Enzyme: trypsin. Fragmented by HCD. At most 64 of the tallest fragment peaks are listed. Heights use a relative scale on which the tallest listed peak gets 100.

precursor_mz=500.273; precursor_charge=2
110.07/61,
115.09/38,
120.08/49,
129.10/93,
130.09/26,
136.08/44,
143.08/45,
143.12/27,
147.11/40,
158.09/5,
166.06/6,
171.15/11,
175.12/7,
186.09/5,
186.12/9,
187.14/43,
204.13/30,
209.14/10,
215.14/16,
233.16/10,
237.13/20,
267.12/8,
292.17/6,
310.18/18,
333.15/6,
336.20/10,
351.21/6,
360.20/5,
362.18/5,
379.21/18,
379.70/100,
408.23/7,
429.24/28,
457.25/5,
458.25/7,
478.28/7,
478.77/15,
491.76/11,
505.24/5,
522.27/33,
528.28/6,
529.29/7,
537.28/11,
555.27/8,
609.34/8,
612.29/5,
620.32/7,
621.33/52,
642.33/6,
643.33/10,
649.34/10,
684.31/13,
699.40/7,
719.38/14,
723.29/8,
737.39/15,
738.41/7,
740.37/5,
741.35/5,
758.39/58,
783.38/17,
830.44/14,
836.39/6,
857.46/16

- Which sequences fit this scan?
  (carb)-VVHVNGFGK
Est. probability: 90%

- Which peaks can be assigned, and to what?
  379.70 y7++
129.10 y1-H2O
110.07 immonium H
758.39 y7
621.33 y6
120.08 immonium F
143.08 b1
147.11 y1
115.09 a1
522.27 y5
204.13 y2
429.24 y8++
130.09 y1-NH3
237.13 VH internal
379.21 b3
857.46 y8
491.76 p-NH3++
336.20 VHV internal
649.34 b6
209.14 VH-CO internal
186.12 y2-H2O
408.23 y4
478.28 b4
351.21 a3
505.24 y5-NH3

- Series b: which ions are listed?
  b1, b3, b4 and b6.

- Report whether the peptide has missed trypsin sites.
  None present.